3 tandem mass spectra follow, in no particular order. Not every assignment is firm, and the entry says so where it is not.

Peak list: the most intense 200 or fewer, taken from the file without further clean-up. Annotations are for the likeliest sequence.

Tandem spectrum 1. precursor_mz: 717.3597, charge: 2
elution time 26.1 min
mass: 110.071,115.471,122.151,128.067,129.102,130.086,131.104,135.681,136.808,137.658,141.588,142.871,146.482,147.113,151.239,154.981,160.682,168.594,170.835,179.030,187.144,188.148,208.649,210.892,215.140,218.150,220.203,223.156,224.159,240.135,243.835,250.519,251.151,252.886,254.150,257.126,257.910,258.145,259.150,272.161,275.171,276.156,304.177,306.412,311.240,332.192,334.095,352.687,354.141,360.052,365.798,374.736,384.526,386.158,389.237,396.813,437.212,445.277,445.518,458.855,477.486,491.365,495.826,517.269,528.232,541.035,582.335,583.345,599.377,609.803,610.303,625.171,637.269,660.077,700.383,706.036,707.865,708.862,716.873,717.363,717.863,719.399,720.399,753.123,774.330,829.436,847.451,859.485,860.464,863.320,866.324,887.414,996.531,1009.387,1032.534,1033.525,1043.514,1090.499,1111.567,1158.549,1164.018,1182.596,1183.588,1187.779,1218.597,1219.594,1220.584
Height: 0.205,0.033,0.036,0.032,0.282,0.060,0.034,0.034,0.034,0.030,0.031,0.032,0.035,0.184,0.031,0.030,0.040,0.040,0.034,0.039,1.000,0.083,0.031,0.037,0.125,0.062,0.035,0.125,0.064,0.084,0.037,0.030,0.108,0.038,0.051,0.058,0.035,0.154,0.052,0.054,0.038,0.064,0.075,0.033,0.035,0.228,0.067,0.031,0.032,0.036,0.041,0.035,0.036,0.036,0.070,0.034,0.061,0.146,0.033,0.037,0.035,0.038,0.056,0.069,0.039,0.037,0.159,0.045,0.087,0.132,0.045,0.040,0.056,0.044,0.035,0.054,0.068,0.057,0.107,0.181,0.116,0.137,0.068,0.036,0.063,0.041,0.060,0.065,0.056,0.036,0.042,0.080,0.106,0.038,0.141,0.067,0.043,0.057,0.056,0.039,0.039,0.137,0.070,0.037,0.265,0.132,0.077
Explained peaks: y(1) (147.113) | y(2) (218.150) | y(3) (275.171) | y(4) (332.192) | y(5) (445.277) | y(6) (582.335) | y(7) (719.399) | y(8) (847.451) | y(10) (1032.534) | y(12) (1218.597) | y(12)^2 (609.803) | b(2) (215.140) | b(3) (272.161) | y(1)-18 (129.102) | y(1)-17 (130.086) | y(3)-17 (258.145) | b(3)-18 (254.150) | a(2) (187.144) | precursor-18^2 (707.865) | precursor^2 (716.873) | internal HL-28 (223.156) | internal HL (251.151) | internal QQ (257.126) | imm H (110.071) | a(2) 13C (188.148) | y(3)-17 13C (259.150) | y(12)^2 13C (610.303) | y(7) 13C (720.399) | y(12) 13C (1219.594)
Proposed peptides:
1. TIGEGQQHHLGGAK selected as M+1 (confidence 85%)
PTMs: none
Share of listed intensity explained: 53%
Source protein: Fibrinogen gamma chain (FGG, P02679)
Precursor neutral mass: 1432.705 Da (M+1 peak)
Order not fixed by the main ion series: T1-I2, G5-Q6

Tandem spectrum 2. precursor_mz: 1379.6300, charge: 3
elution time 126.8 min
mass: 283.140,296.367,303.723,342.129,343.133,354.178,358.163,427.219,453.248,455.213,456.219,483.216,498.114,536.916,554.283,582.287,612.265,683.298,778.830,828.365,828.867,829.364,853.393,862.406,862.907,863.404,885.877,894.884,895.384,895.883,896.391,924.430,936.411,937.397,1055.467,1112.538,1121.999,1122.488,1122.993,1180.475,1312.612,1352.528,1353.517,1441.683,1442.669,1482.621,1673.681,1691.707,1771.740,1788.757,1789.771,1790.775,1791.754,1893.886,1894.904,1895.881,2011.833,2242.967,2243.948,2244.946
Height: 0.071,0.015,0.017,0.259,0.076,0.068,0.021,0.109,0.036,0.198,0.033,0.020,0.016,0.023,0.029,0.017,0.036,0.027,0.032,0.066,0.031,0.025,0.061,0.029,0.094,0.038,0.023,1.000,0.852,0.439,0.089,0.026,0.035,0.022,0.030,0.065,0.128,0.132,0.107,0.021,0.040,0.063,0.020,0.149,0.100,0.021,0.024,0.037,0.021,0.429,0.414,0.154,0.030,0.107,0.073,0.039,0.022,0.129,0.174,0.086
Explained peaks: y(8) (936.411) | y(10) (1180.475) | y(12) (1352.528) | y(15) (1691.707) | y(16) (1788.757) | y(16)^2 (894.884) | y(20) (2242.967) | y(20)^2 (1121.999) | b(11) (1112.538) | b(13) (1312.612) | b(14) (1441.683) | b(19) (1893.886) | y(15)-18 (1673.681) | y(16)-17 (1771.740) | y(16)-18^2 (885.877) | b(9)-18 (924.430) | internal PNA (283.140) | internal PDE (342.129) | internal PNAA (354.178) | internal IDE (358.163) | internal PNAAV (453.248) | internal PDEI (455.213) | internal PDE 13C (343.133) | internal PDEI 13C (456.219) | y(16)^2 13C (895.384) | y(16)^2 13C2 (895.883) | y(16)^2 13C3 (896.391) | y(16) 13C (1789.771) | y(16) 13C2 (1790.775) | b(19) 13C (1894.904)
Proposed peptides:
1. LGLGIDEDEVAAEEPNAAVPDEIPPLEGDEDASRMEEVD selected as M+1 (confidence 60%)
Precursor neutral mass: 4135.868 Da (M+1 peak)

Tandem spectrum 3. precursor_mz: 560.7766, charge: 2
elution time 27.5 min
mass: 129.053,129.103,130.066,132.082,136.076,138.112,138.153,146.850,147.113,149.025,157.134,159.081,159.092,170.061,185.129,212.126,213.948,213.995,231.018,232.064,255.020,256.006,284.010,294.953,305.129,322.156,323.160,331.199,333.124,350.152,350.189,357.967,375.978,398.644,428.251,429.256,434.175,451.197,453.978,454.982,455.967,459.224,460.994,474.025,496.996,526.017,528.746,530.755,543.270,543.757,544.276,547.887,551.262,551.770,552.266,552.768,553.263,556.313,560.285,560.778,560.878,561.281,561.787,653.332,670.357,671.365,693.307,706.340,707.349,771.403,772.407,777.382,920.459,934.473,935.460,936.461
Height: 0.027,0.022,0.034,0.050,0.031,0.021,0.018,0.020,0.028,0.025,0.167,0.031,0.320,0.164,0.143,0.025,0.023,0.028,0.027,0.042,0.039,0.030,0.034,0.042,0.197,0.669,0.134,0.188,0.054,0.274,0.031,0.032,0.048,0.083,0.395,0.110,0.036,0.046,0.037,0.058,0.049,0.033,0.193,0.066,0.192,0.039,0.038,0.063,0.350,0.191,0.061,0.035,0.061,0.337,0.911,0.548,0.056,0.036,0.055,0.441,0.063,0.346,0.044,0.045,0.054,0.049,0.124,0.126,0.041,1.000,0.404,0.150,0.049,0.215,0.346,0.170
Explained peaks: y(1) (147.113) | y(3) (331.199) | y(4) (428.251) | y(5) (556.313) | y(6) (670.357) | y(7) (771.403) | y(8) (934.473) | b(2) (350.152) | b(3) (451.197) | b(5) (693.307) | y(1)-18 (129.103) | y(6)-17 (653.332) | y(8)-17^2 (459.224) | a(2) (322.156) | precursor-18^2 (551.770) | precursor-17^2 (552.266) | precursor^2 (560.778) | imm Y (136.076) | imm W (159.092) | a(2) 13C (323.160) | y(4) 13C (429.256) | precursor-17^2 13C (552.768) | precursor^2 13C (561.281) | precursor^2 13C2 (561.787) | y(7) 13C (772.407)
Proposed peptides:
1. WYTNQPPSK (confidence 99%)
PTMs: none
Share of listed intensity explained: 63%
Source protein: Transmembrane protein 182 (TMEM182, Q6ZP80)
Precursor neutral mass: 1119.539 Da
Order not fixed by the main ion series: P7-S8

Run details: Species sampled: Homo sapiens. Fragmentation | HCD.